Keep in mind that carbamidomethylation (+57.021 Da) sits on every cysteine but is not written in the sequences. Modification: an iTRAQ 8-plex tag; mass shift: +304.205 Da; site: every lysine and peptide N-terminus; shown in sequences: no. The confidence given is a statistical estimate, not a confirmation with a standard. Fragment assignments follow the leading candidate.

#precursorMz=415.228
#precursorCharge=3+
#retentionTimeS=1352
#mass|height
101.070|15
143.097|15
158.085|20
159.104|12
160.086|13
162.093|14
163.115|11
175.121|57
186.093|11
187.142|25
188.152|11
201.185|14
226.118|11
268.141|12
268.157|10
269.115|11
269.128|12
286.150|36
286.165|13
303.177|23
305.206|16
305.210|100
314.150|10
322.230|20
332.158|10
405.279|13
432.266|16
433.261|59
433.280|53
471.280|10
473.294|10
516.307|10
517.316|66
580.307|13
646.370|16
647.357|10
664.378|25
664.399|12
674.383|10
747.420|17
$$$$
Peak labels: {"y1": 175.121, "y2": 303.177, "y4": 517.316, "y5": 664.378, "b1": 433.280, "b2": 580.307, "y2-NH3": 286.150, "y5-H2O": 646.370, "y5-NH3": 647.357, "y6-CH4SO": 747.420, "a1": 405.279, "Imm-Q": 101.070}
Proposed peptide: QM[Oxidation]FTIQR
Estimated probability: 99%
Modified residues: oxidation on M2
Chemical formula: C47[13C]7H90N15[15N]O15S
Theoretical neutral mass: 1242.6697 Da
Bond coverage: 5 of 6
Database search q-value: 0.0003
Order not fixed by the main ion series: T4-I5

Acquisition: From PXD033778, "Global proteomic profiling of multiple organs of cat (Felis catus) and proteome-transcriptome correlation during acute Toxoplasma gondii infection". Sample origin: Felis catus. Sample conditions: time: 7 days post-infection. Enzyme used for proteolysis: trypsin. The experiment used TripleTOF 5600 as its mass spectrometer.